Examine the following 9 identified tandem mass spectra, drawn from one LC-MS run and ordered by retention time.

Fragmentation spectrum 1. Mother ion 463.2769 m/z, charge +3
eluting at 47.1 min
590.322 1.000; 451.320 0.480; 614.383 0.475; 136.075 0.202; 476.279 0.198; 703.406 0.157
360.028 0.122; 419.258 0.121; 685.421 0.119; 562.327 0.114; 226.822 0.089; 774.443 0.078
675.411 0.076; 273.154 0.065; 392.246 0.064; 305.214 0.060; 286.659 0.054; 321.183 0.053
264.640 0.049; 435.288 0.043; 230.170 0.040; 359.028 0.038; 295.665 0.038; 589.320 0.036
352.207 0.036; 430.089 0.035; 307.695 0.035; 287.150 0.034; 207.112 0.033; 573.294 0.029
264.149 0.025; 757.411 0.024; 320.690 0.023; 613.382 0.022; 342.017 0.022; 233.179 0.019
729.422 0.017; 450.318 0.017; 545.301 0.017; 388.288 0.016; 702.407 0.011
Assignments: 451.320 = y(1)+; 614.383 = y(2)+; 307.695 = y(2)++; 685.421 = y(3)+; 419.258 = b(1)+; 476.279 = b(2)+; 590.322 = b(3)+; 703.406 = b(4)+; 774.443 = b(5)+; 573.294 = b(3)-NH3+; 757.411 = b(5)-NH3+; 562.327 = a(3)+; 675.411 = a(4)+; 136.075 = immonium Y; 305.214 = whole tag
Sequence: (tmtpro)-NGNLAYK(tmtpro), 99%
Monoisotopic mass: 1386.8116 Da

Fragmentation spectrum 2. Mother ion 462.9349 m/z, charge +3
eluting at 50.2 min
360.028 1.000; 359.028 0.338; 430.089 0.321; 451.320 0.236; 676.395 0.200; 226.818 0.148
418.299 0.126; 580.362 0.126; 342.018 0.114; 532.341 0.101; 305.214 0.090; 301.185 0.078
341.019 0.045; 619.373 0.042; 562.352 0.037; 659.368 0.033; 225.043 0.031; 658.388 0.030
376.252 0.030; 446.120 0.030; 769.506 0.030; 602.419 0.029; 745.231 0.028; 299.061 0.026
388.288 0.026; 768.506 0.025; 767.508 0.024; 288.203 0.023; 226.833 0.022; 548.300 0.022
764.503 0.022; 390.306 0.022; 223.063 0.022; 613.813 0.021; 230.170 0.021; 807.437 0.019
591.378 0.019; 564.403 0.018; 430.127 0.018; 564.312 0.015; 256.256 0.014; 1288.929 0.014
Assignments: 451.320 = y(1)+; 580.362 = y(2)+; 418.299 = b(1)+; 532.341 = b(2)+; 619.373 = b(3)+; 676.395 = b(4)+; 807.437 = b(5)+; 562.352 = y(2)-H2O+; 658.388 = b(4)-H2O+; 659.368 = b(4)-NH3+; 390.306 = a(1)+; 591.378 = a(3)+; 305.214 = whole tag
Sequence: (tmtpro)-LNSGMEK(tmtpro), 99%
Monoisotopic mass: 1385.7834 Da

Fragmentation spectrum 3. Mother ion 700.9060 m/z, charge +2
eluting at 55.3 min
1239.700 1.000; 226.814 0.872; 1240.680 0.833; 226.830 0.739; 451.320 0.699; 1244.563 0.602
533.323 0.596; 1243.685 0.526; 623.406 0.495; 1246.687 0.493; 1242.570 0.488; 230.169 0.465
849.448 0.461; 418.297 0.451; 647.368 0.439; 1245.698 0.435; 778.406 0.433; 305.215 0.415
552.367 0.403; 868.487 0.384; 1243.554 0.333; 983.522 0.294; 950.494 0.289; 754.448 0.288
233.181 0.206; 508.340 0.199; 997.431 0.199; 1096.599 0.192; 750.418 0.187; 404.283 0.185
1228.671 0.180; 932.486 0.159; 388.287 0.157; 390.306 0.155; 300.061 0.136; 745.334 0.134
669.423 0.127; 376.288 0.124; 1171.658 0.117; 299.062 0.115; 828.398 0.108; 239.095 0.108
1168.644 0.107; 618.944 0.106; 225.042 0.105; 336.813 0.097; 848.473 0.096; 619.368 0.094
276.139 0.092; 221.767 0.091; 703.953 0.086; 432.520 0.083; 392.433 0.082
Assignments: 451.320 = y(1)+; 552.367 = y(2)+; 623.406 = y(3)+; 754.448 = y(4)+; 868.487 = y(5)+; 983.522 = y(6)+; 418.297 = b(1)+; 533.323 = b(2)+; 647.368 = b(3)+; 778.406 = b(4)+; 849.448 = b(5)+; 950.494 = b(6)+; 932.486 = b(6)-H2O+; 390.306 = a(1)+; 619.368 = a(3)+; 750.418 = a(4)+; 305.215 = whole tag
Sequence: (tmtpro)-LDNMATK(tmtpro), 99%
Monoisotopic mass: 1399.7990 Da

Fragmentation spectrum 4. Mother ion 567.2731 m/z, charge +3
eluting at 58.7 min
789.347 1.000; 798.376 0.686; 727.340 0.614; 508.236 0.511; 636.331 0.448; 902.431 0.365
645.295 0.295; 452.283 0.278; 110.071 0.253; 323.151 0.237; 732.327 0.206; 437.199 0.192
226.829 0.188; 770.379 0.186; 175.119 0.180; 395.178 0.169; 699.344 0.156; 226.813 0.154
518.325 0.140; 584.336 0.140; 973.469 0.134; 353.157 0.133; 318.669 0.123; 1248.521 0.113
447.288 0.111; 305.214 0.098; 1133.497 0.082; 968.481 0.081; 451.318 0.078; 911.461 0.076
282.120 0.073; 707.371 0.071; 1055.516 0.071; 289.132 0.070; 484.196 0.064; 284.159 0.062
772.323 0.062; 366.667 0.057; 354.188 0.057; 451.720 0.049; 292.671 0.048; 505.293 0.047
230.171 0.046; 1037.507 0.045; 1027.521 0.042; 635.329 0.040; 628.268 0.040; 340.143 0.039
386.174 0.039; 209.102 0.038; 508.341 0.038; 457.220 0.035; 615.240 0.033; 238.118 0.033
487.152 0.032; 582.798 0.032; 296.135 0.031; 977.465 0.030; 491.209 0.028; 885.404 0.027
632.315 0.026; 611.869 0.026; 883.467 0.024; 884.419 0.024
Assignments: 175.119 = y(1)+; 437.199 = y(3)+; 508.236 = y(4)+; 645.295 = y(5)+; 323.151 = y(5)++; 732.327 = y(6)+; 366.667 = y(6)++; 789.347 = y(7)+; 395.178 = y(7)++; 902.431 = y(8)+; 451.720 = y(8)++; 973.469 = y(9)+; 1133.497 = y(10)+; 1248.521 = y(11)+; 452.283 = b(1)+; 727.340 = b(3)+; 798.376 = b(4)+; 911.461 = b(5)+; 968.481 = b(6)+; 1055.516 = b(7)+; 289.132 = y(2)-NH3+; 491.209 = y(4)-NH3+; 628.268 = y(5)-NH3+; 772.323 = y(7)-NH3+; 386.174 = y(7)-H2O++; 884.419 = y(8)-H2O+; 885.404 = y(8)-NH3+; 1037.507 = b(7)-H2O+; 699.344 = a(3)+; 770.379 = a(4)+; 883.467 = a(5)+; 1027.521 = a(7)+; 209.102 = int(HA); 282.120 = int(GSH); 296.135 = int(SHA); 340.143 = int(HAM); 353.157 = int(GSHA); 110.071 = immonium H; 305.214 = whole tag
Sequence: (tmtpro)-FDC(cam)ALGSHAMMR, 99%
Monoisotopic mass: 1698.7965 Da

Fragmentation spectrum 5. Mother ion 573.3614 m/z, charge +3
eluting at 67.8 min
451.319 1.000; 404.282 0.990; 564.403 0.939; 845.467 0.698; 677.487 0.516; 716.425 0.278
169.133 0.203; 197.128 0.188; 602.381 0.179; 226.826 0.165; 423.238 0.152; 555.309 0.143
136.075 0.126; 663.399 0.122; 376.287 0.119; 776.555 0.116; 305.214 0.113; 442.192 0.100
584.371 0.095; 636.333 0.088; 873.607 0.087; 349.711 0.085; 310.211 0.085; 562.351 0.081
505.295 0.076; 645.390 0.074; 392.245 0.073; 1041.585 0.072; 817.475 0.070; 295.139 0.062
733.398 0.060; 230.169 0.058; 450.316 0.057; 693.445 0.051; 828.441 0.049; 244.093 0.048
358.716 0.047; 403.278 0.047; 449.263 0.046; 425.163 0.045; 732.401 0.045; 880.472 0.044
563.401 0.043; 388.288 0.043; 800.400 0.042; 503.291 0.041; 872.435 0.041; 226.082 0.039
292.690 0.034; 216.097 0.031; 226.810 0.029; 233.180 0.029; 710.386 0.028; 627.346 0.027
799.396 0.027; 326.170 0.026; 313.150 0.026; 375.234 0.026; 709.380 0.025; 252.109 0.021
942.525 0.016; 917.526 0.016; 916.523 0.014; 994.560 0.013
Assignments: 451.319 = y(1)+; 564.403 = y(2)+; 677.487 = y(3)+; 776.555 = y(4)+; 873.607 = y(5)+; 404.282 = b(1)+; 602.381 = b(3)+; 716.425 = b(4)+; 845.467 = b(5)+; 942.525 = b(6)+; 1041.585 = b(7)+; 584.371 = b(3)-H2O+; 828.441 = b(5)-NH3+; 376.287 = a(1)+; 817.475 = a(5)+; 169.133 = int(PV-CO); 197.128 = int(PV); 216.097 = int(TN); 226.082 = int(NE-H2O); 244.093 = int(NE); 295.139 = int(PTN-H2O); 310.211 = int(PVI); 313.150 = int(PTN); 326.170 = int(EPV); 442.192 = int(PTNE); 305.214 = whole tag
Sequence: (tmtpro)-VPTNEPVIIK(tmtpro), 99%
Monoisotopic mass: 1717.0635 Da
Another precursor seems to contribute: (tmtpro)-EAMYALTQQSLR, 3+, precursor 572.31. Ions: 375.234 = y(3)+; 503.291 = y(4)+; 505.295 = b(2)+; 636.333 = b(3)+; 732.401 = y(6)+; 799.396 = b(4)+; 916.523 = y(8)+

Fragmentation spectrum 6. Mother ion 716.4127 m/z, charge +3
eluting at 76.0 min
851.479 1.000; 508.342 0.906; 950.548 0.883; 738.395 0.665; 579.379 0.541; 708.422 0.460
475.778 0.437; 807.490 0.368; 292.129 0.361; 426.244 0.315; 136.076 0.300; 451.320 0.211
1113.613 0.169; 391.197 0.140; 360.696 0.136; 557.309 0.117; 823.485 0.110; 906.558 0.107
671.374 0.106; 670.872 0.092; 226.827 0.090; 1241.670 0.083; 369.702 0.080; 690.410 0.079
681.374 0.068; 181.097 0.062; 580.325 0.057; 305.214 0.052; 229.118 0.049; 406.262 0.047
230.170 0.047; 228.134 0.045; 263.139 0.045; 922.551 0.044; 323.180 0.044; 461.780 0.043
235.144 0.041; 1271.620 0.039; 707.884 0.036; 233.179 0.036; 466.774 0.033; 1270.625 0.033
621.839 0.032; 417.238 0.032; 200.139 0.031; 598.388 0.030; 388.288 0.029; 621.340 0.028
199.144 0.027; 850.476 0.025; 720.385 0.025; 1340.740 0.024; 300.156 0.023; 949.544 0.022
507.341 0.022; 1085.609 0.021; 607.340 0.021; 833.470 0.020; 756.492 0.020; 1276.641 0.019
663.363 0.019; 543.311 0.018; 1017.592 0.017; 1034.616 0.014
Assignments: 451.320 = y(1)+; 508.342 = y(2)+; 579.379 = y(3)+; 708.422 = y(4)+; 807.490 = y(5)+; 906.558 = y(6)+; 1034.616 = y(7)+; 406.262 = b(1)+; 580.325 = b(3)+; 681.374 = b(4)+; 738.395 = b(5)+; 851.479 = b(6)+; 950.548 = b(7)+; 1113.613 = b(8)+; 1241.670 = b(9)+; 1340.740 = b(10)+; 690.410 = y(4)-H2O+; 1017.592 = y(7)-NH3+; 663.363 = b(4)-H2O+; 720.385 = b(5)-H2O+; 833.470 = b(6)-H2O+; 823.485 = a(6)+; 922.551 = a(7)+; 1085.609 = a(8)+; 199.144 = int(VV); 200.139 = int(QV-CO); 228.134 = int(QV); 229.118 = int(VE); 235.144 = int(VY-CO); 263.139 = int(VY); 292.129 = int(YQ); 300.156 = int(VEA); 391.197 = int(VYQ); 136.076 = immonium Y; 305.214 = whole tag
Sequence: (tmtpro)-TSSTGLVYQVVEAGK(tmtpro), 99%
Monoisotopic mass: 2146.2131 Da

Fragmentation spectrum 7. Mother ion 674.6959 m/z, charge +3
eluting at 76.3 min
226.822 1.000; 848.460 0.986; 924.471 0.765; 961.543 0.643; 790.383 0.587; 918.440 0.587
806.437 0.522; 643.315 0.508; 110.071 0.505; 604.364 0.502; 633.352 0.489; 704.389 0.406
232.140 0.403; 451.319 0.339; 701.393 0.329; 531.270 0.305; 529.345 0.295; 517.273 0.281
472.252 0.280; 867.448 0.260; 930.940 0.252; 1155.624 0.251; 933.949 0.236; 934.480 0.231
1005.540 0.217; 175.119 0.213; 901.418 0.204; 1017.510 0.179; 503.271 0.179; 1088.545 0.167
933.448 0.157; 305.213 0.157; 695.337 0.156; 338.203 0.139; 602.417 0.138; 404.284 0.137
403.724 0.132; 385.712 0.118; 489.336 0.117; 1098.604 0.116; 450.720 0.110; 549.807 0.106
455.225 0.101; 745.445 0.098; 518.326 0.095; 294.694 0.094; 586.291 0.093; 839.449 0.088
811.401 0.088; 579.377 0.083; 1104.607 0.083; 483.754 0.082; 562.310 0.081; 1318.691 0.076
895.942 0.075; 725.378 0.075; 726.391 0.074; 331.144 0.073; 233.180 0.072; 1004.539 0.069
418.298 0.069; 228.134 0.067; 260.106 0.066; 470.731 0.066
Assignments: 175.119 = y(1)+; 529.345 = y(4)+; 701.393 = y(6)+; 848.460 = y(7)+; 961.543 = y(8)+; 1098.604 = y(9)+; 549.807 = y(9)++; 1155.624 = y(10)+; 1318.691 = y(11)+; 404.284 = b(1)+; 518.326 = b(2)+; 633.352 = b(3)+; 704.389 = b(4)+; 867.448 = b(5)+; 924.471 = b(6)+; 531.270 = b(7)++; 811.401 = b(12)++; 110.071 = immonium H; 305.213 = whole tag
Sequence: (tmtpro)-VNDAYGHLFGDQLLR, 99%
Monoisotopic mass: 2021.0655 Da
Another precursor seems to contribute: (tmtpro)-LGEAMQAVQFGNPAER, 3+, precursor 674.68. Ions: 472.252 = y(4)+; 586.291 = y(5)+; 604.364 = b(3)+; 643.315 = y(6)+; 790.383 = y(7)+; 806.437 = b(5)+; 918.440 = y(8)+; 1005.540 = b(7)+; 1017.510 = y(9)+; 1088.545 = y(10)+; 1104.607 = b(8)+

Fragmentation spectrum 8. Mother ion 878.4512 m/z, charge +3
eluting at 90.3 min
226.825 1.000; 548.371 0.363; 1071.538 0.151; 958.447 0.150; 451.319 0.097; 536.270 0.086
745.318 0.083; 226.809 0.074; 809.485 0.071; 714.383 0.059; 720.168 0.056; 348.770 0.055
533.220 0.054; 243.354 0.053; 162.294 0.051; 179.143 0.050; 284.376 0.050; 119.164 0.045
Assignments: 451.319 = y(1)+; 548.371 = y(2)+; 809.485 = y(4)+; 714.383 = b(3)+; 958.447 = b(5)+; 1071.538 = b(6)+
Sequence: (tmtpro)-M(ox)YVDEIFSGLDYANFPK(tmtpro), 90%
Monoisotopic mass: 2632.3380 Da

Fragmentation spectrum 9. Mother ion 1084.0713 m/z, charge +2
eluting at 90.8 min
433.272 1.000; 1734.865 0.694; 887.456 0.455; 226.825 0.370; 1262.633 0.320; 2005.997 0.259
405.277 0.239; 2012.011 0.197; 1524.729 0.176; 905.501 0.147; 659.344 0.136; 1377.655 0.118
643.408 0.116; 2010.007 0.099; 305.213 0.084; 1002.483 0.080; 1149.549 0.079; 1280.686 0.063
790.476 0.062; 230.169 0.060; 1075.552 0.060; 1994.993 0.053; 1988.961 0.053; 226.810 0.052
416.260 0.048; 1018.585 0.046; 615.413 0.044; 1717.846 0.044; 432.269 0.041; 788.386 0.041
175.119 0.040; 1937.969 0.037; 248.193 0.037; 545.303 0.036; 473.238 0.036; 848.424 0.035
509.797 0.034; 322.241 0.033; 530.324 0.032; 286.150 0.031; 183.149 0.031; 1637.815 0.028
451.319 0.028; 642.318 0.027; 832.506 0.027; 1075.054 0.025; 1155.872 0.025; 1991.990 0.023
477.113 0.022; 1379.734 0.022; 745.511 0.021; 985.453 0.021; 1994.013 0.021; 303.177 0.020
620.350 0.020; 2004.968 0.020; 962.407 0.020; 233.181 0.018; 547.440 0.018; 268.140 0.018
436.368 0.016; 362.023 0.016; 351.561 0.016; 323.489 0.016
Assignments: 175.119 = y(1)+; 303.177 = y(2)+; 416.260 = y(3)+; 545.303 = y(4)+; 659.344 = y(5)+; 788.386 = y(6)+; 887.456 = y(7)+; 1002.483 = y(8)+; 1149.549 = y(9)+; 1262.633 = y(10)+; 1377.655 = y(11)+; 1524.729 = y(12)+; 1637.815 = y(13)+; 1734.865 = y(14)+; 433.272 = b(1)+; 530.324 = b(2)+; 643.408 = b(3)+; 790.476 = b(4)+; 905.501 = b(5)+; 1018.585 = b(6)+; 1280.686 = b(8)+; 286.150 = y(2)-NH3+; 642.318 = y(5)-NH3+; 985.453 = y(8)-NH3+; 1717.846 = y(14)-NH3+; 405.277 = a(1)+; 615.413 = a(3)+; 1075.054 = p-H2O++; 1075.552 = p-NH3++; 473.238 = int(PIFD); 305.213 = whole tag
Sequence: (tmtpro)-QPIFDLFDVENEIQR, 99%
Monoisotopic mass: 2166.1282 Da

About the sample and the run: Proteolytic enzyme: trypsin. Acquisition instrument: Orbitrap Fusion Lumos.